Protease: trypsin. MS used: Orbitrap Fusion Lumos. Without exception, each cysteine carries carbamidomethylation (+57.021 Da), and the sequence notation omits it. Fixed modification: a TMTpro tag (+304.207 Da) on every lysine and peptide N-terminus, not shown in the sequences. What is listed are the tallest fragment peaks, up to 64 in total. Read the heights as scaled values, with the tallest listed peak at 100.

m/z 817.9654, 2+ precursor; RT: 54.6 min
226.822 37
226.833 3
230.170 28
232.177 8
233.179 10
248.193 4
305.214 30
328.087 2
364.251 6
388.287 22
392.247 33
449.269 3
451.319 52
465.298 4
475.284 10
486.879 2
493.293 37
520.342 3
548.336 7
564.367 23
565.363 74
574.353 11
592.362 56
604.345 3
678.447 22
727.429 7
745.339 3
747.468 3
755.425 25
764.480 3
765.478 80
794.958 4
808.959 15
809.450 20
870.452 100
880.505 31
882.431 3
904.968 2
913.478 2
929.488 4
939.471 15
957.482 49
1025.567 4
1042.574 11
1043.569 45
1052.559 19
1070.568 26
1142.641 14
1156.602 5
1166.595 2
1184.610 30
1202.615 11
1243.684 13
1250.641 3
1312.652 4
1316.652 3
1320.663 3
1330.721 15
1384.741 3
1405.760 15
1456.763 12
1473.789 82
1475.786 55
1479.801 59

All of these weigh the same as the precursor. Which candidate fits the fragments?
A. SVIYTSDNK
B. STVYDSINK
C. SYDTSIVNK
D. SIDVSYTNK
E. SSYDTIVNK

STVYDSINK, listed as B. How many b and y ions match? 6 for A, 16 for B, 6 for C, 6 for D and 6 for E.

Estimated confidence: 99%
Labelled peaks: 451.319 y1, 565.363 y2, 678.447 y3, 765.478 y4, 880.505 y5, 1043.569 y6, 1142.641 y7, 1243.684 y8, 392.247 b1, 493.293 b2, 592.362 b3, 755.425 b4, 870.452 b5, 957.482 b6, 1070.568 b7, 1184.610 b8, 548.336 y2-17, 747.468 y4-18, 1025.567 y6-18, 475.284 b2-18, 574.353 b3-18, 939.471 b6-18, 1052.559 b7-18, 1166.595 b8-18, 364.251 a1, 465.298 a2, 564.367 a3, 727.429 a4, 929.488 a6, 1042.574 a7, 808.959 p-18^2+, 809.450 p-17^2+, 305.214 cleaved tag